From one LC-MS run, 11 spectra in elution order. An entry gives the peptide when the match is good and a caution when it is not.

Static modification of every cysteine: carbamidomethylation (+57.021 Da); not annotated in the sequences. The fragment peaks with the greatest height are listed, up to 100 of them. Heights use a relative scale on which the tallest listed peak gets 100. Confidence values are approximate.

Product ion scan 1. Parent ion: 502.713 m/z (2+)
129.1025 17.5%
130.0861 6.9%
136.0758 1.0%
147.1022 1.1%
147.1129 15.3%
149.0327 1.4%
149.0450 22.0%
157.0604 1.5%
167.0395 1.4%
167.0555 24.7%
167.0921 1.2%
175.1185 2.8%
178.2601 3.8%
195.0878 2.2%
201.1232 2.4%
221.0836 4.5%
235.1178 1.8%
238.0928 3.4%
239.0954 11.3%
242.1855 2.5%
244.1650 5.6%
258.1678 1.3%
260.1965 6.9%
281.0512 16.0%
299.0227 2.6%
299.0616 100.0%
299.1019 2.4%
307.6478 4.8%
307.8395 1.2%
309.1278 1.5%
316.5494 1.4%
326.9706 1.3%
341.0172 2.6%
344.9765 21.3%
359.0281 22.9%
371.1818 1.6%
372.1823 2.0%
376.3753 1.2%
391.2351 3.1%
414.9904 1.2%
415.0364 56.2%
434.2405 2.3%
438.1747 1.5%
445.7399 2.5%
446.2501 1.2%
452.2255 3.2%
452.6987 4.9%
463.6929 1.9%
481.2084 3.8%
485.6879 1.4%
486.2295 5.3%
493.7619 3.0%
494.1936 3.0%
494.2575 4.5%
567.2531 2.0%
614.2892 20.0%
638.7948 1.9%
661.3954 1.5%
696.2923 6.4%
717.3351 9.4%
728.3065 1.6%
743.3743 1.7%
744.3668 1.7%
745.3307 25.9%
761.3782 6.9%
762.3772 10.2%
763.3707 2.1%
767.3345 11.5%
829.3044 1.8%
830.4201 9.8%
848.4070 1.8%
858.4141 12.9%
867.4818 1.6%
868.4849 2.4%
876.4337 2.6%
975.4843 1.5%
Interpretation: [+43.0058]-GHAEDYNR (confidence 40%)
Peak assignments: 767.33 (y6); 696.29 (y5); 452.70 (y7++); 238.09 (b2); 452.23 (y3); 494.19 (parent-NH3++); 175.12 (y1); 567.25 (y4); 438.17 (b4); 309.13 (b3); 136.08 (Imm-Y)

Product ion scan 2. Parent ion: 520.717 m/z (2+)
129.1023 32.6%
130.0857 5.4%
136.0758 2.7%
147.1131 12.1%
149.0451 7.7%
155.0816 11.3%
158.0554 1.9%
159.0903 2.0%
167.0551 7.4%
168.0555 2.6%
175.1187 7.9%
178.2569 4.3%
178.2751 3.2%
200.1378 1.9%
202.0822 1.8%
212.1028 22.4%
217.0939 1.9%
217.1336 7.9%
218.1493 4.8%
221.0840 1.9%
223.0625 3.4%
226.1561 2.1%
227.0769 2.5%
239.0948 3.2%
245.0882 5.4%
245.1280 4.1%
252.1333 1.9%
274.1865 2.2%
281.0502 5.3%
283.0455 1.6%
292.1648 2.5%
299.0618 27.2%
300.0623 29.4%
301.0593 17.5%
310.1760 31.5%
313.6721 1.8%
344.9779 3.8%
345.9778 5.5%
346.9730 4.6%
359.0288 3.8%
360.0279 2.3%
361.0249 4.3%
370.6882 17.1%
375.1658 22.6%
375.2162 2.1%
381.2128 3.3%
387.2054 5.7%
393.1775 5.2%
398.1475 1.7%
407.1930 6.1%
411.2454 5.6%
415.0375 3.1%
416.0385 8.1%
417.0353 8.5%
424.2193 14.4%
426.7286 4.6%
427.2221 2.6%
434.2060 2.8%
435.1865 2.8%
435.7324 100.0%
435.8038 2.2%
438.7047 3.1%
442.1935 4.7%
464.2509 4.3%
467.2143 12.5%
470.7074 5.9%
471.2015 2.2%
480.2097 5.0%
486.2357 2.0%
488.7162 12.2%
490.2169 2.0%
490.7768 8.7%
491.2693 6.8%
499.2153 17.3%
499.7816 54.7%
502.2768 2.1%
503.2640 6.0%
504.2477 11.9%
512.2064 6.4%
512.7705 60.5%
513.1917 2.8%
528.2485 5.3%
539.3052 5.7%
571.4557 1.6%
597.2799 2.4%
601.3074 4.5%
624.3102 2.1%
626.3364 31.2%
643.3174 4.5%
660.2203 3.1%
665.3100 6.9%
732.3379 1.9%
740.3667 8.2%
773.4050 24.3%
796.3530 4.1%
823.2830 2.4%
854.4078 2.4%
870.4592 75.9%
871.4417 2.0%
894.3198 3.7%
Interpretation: [+43.0058]-GGSMHM[+15.9949]YAK (confidence 35%)
Peak assignments: 129.10 (y1-H2O); 488.72 (parent-CH4SO++); 147.11 (y1); 665.31 (y5); 512.21 (parent-NH3++); 470.71 (y8++); 130.09 (y1-NH3); 245.09 (b3); 528.25 (y4); 218.15 (y2); 442.19 (y7++); 601.31 (y5-CH4SO); 464.25 (y4-CH4SO); 796.35 (y6); 894.32 (b8); 381.21 (y3); 660.22 (b6); 438.70 (y8-CH4SO++); 513.19 (b5); 136.08 (Imm-Y); 227.08 (b3-H2O); 823.28 (b7); 158.06 (b2); 200.14 (y2-H2O); 217.09 (a3)

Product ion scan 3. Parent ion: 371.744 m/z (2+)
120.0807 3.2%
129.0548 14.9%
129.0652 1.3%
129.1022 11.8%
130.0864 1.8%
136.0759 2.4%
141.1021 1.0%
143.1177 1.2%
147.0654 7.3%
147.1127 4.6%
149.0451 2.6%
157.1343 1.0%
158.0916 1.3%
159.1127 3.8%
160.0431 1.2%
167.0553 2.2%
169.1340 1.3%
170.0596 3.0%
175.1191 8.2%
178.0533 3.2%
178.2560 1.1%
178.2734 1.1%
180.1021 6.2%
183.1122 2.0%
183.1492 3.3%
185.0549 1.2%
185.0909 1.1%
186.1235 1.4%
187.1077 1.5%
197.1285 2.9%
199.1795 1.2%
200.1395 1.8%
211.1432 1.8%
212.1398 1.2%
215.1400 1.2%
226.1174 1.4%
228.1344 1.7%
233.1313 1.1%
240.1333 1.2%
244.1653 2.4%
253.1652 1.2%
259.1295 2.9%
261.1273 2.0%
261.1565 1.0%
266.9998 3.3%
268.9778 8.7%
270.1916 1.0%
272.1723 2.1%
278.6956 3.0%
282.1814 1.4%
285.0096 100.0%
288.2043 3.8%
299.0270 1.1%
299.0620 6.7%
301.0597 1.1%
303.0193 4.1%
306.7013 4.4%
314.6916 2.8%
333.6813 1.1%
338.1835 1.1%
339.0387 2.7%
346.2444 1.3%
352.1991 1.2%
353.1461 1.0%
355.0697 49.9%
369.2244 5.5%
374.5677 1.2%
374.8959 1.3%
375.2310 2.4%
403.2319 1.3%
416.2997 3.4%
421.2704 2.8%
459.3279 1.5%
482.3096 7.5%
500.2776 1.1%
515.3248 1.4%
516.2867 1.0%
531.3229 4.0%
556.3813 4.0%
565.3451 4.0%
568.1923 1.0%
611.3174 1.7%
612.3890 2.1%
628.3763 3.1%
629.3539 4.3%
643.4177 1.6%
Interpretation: VSPLAKK (confidence 60%)
Peak assignments: 129.10 (y1-H2O); 147.11 (y1); 556.38 (y5); 159.11 (a2); 278.70 (y5++); 130.09 (y1-NH3); 643.42 (y6); 187.11 (b2); 459.33 (y4); 346.24 (y3)

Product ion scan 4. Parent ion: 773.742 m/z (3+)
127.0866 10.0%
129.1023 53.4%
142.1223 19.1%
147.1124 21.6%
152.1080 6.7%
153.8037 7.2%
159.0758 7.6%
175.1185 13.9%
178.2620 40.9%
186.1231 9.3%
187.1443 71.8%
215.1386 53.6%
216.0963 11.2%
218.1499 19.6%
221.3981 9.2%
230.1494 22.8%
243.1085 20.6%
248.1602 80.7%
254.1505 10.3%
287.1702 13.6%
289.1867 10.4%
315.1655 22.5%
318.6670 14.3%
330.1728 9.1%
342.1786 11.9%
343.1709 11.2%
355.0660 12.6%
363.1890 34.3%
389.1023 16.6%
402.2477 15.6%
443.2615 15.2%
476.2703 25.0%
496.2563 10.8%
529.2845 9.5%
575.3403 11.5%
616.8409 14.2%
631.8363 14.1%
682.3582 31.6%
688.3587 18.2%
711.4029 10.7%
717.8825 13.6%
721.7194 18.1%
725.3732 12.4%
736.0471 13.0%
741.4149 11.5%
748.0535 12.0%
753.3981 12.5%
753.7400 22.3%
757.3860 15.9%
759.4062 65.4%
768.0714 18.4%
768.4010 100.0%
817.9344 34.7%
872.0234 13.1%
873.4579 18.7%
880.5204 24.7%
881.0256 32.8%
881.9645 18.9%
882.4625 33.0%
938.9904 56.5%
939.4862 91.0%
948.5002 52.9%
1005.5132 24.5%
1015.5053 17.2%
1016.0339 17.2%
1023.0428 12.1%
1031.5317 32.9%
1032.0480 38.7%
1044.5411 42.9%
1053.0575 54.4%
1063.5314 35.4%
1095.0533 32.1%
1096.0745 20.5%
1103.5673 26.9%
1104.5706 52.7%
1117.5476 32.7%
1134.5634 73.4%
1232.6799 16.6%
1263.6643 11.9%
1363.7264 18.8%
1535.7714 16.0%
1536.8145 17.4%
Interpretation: ITGK[+43.0058]NQVTATKADGSTQVIDTK (confidence 90%)
Explained intensity: 66%
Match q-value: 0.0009
Source protein: Dihydrolipoyl dehydrogenase, mitochondrial (Dld, O08749)
Species: Mus musculus
Order not fixed by the main ion series: G3-K4, G14-Q17
Peak assignments: 768.40 (y15++); 939.49 (b9-NH3); 248.16 (y2); 1134.56 (y11); 187.14 (a2); 759.41 (y15-H2O++); 938.99 (y18++); 1053.06 (y20++); 215.14 (b2); 129.10 (y1-H2O); 948.50 (y9); 1044.54 (y20-NH3++); 1063.53 (y10); 817.93 (y16++); 363.19 (y3); 882.46 (y17++ 13C); 1117.55 (y11-NH3); 1095.05 (y21-NH3++); 682.36 (y13++); 1103.57 (y21++); 476.27 (y4); 230.15 (y2-H2O); 315.17 (internal KAD); 147.11 (y1); 243.11 (internal NQ); 881.96 (y17++); 1363.73 (y13); 873.46 (y8-H2O); 768.07 (parent-NH3+++); 1016.03 (y19-NH3++); 1535.77 (y15); 443.26 (b4); 631.84 (y12++); 717.88 (y14++); 736.05 (y21+++); 342.18 (internal NQV); 575.34 (y5); 343.17 (internal GK[+43.0058]N); 254.15 (b3-H2O); 529.28 (b10++); 159.08 (internal TG)

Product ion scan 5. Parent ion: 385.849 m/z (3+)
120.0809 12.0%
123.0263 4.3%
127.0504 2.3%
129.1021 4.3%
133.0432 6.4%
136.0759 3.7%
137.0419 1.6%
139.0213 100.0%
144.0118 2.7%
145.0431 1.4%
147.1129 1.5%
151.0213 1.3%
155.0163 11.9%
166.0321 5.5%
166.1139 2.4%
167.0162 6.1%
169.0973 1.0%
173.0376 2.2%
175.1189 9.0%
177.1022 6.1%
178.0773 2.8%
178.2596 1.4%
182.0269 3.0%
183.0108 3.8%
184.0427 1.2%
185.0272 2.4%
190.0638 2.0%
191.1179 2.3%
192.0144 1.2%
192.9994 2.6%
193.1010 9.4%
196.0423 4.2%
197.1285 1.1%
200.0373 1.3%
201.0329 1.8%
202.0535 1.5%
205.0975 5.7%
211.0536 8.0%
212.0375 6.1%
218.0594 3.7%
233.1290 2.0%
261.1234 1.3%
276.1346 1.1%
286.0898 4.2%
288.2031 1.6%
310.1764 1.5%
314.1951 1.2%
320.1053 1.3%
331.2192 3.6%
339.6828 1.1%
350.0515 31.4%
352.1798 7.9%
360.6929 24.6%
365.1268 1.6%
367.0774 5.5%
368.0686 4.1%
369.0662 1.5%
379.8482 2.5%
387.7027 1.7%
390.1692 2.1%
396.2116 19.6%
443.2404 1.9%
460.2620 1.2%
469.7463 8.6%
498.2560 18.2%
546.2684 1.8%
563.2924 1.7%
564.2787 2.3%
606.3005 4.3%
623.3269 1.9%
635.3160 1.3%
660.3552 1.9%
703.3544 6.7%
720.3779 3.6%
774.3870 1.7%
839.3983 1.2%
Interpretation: CGFAPYERR (confidence 99%)
Explained intensity: 36%
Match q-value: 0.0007
Source protein: Large ribosomal subunit protein eL36 (Rpl36, P47964)
Species: Mus musculus
Order not fixed by the main ion series: none
Peak assignments: 360.69 (y5++); 396.21 (y6++); 498.26 (y8++); 120.08 (Imm-F); 175.12 (y1); 469.75 (y7++); 352.18 (y5-NH3++); 703.35 (y5-NH3); 133.04 (a1); 606.30 (y4-NH3); 218.06 (b2); 136.08 (Imm-Y); 720.38 (y5); 331.22 (y2); 379.85 (parent-H2O+++); 166.11 (y2++); 390.17 (internal PYE); 190.06 (a2); 443.24 (y3-NH3); 623.33 (y4); 546.27 (internal PYER); 774.39 (y6-NH3); 387.70 (y6-NH3++); 365.13 (b3); 314.20 (y2-NH3); 460.26 (y3); 276.13 (internal GFA)

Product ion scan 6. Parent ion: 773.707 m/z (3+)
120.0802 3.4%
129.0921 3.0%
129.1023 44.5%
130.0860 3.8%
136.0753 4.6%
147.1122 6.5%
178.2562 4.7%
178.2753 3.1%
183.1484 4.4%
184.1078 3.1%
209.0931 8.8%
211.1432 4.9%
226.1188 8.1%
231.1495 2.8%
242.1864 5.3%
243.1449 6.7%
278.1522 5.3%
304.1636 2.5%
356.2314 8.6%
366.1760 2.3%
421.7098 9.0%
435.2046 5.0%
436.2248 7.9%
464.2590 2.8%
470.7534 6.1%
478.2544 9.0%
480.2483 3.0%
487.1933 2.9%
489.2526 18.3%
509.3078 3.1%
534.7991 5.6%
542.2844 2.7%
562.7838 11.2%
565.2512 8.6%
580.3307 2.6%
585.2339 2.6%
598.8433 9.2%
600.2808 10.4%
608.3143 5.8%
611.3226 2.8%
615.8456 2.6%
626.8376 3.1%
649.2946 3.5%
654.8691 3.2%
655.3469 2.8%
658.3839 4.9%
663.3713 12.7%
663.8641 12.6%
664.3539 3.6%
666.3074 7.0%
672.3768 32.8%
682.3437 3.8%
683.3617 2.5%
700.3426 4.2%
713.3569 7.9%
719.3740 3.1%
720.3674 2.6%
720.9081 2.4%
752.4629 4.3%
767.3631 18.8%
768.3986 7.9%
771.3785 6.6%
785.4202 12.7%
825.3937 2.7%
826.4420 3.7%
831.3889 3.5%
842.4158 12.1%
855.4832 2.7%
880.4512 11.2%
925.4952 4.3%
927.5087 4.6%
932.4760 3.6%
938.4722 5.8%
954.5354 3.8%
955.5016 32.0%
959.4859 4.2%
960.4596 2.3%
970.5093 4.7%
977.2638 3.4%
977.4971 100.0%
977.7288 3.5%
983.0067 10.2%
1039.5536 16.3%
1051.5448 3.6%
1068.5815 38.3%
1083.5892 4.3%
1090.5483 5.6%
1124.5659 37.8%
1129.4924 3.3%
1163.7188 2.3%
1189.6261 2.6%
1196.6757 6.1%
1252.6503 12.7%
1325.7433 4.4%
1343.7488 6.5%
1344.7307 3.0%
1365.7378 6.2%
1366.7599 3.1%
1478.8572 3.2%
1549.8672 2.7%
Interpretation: HRFNAENMEVSAFPGDVEIR picked at isotope +1 (confidence 30%)
Peak assignments: 767.36 (b13++); 785.42 (y7); 565.25 (b9++); 768.40 (y7-NH3); 608.31 (b5-H2O); 1090.55 (y10); 435.20 (b7++); 932.48 (y8); 649.29 (b11-H2O++); 120.08 (Imm-F); 1129.49 (b9); 1189.63 (y11)

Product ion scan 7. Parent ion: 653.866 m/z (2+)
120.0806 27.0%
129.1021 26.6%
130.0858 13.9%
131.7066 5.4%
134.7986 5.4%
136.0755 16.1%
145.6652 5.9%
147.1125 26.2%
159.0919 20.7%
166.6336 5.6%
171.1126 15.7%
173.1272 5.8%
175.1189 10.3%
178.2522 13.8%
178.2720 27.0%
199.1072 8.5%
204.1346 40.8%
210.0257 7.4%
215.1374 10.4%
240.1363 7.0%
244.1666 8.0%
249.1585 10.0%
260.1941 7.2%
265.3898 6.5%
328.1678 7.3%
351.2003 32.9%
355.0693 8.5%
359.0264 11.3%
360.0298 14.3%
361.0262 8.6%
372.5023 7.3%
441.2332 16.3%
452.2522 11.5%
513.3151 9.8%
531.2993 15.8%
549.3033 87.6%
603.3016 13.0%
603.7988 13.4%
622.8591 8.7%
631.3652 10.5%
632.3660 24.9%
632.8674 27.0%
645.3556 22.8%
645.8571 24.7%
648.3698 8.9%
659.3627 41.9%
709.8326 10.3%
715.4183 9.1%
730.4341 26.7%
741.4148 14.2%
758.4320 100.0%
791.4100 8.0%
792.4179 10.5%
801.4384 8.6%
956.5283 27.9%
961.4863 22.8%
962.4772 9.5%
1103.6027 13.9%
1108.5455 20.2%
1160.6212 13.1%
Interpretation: [+43.0058]-RFVNVVPTFGK (confidence 60%)
Peak assignments: 758.43 (b6); 549.30 (y5); 659.36 (b5); 204.13 (y2); 351.20 (y3); 956.53 (b8); 120.08 (Imm-F); 730.43 (a6); 129.10 (y1-H2O); 147.11 (y1); 645.86 (parent-NH3++ 13C); 645.36 (parent-NH3++); 531.30 (y5-H2O); 171.11 (internal PT-CO); 741.41 (b6-NH3); 130.09 (y1-NH3); 1103.60 (b9); 1160.62 (b10); 452.25 (y4); 631.37 (a5); 648.37 (y6); 199.11 (internal PT)

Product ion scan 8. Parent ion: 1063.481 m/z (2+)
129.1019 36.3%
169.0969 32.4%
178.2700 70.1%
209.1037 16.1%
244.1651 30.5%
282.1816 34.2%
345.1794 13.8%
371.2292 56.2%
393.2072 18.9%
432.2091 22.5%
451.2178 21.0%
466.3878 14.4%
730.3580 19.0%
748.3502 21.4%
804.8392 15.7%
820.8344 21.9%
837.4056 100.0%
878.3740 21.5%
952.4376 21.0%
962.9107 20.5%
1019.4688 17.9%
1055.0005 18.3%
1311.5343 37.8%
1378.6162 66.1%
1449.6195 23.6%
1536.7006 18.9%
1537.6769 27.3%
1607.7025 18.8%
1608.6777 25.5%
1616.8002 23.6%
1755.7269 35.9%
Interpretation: TDKSSASAPDVDDPEAFPALA with a sodium ion in place of a proton (+21.982 Da) (unlocalised) (confidence 40%)
Peak assignments: 837.41 (y8); 1378.62 (y13); 371.23 (y4); 1755.73 (b17); 282.18 (internal PAL); 169.10 (internal AP); 1608.68 (b16); 432.21 (b4); 878.37 (b17++); 748.35 (b8); 952.44 (y9); 1536.70 (y15); 1607.70 (y16); 804.84 (b16++); 345.18 (b3)

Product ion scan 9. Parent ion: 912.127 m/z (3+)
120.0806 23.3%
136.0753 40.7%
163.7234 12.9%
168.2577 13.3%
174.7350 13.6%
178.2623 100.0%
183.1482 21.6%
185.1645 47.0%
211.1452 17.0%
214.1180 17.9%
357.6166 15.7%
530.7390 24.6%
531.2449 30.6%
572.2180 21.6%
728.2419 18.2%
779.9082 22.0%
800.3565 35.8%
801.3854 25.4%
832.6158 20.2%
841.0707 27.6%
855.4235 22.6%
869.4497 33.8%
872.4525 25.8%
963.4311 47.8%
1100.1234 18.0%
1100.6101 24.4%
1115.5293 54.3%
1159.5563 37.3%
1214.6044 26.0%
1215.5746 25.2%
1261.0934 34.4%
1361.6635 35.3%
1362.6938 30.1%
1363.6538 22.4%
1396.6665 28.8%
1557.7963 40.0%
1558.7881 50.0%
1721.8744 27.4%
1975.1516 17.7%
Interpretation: VIPLGGDCTVYPVFVNEAAYYEKK picked at isotope +2 (confidence 60%)
Peak assignments: 1115.53 (y9); 1558.79 (y13 13C); 185.16 (a2); 136.08 (Imm-Y); 1557.80 (y13); 1361.66 (y11); 1214.60 (y10); 872.45 (y7); 120.08 (Imm-F); 855.42 (y7-NH3)

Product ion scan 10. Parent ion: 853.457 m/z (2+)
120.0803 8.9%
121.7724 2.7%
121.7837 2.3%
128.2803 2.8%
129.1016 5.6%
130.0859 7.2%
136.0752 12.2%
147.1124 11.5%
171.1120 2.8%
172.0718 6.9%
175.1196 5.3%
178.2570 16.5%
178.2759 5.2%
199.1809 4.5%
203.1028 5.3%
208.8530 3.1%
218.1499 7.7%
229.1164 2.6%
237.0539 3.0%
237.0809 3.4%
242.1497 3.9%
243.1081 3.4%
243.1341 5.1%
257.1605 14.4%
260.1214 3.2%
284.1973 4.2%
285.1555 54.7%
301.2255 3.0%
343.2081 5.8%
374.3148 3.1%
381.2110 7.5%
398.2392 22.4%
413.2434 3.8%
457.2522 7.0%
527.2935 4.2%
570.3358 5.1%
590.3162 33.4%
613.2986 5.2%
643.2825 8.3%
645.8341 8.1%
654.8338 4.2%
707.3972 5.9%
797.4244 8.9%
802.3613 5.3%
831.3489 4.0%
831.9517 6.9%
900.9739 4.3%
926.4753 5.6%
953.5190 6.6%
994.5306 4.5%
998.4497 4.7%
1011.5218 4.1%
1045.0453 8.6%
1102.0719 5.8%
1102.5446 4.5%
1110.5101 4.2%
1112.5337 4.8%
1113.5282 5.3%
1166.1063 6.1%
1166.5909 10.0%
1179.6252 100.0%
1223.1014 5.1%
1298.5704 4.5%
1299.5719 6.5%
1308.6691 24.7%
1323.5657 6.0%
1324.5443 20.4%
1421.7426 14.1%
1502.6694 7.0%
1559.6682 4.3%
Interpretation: [+43.0058]-AGLLEPEVFHLNPAR (confidence 85%)
Explained intensity: 53%
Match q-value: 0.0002
Source protein: Carnitine O-palmitoyltransferase 2, mitochondrial (Cpt2, P52825)
Species: Mus musculus
Order not fixed by the main ion series: A1-G2, P6-F9, P13-A14
Peak assignments: 1179.63 (y10); 285.16 (b3); 590.32 (y10++); 1308.67 (y11); 398.24 (b4); 257.16 (a3); 1421.74 (y12); 120.08 (Imm-F); 645.83 (y11-H2O++); 457.25 (y4); 172.07 (b2); 707.40 (y6); 343.21 (y3); 175.12 (y1); 243.13 (internal LE); 570.34 (y5); 654.83 (y11++); 284.20 (internal GLL); 171.11 (internal GL); 229.12 (internal EV)

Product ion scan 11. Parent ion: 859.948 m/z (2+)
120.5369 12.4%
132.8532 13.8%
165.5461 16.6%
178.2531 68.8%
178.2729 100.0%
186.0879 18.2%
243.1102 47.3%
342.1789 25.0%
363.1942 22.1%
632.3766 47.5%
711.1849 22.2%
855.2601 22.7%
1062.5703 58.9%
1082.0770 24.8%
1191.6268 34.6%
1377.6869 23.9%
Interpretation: [+43.0058]-AAGVSVEPFWPGLFAK (confidence 40%)
Peak assignments: 1062.57 (y9); 632.38 (y6); 243.11 (b3); 1191.63 (y10); 342.18 (b4); 186.09 (b2)

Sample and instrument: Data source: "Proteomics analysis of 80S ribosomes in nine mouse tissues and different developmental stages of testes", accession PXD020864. Sample source (organism): Mus musculus. The sample: material: kidney; time: adult; extract: 80S ribosome (monosome) proteins. Protein digestion was performed with trypsin. Measured on Orbitrap Fusion Lumos (HCD).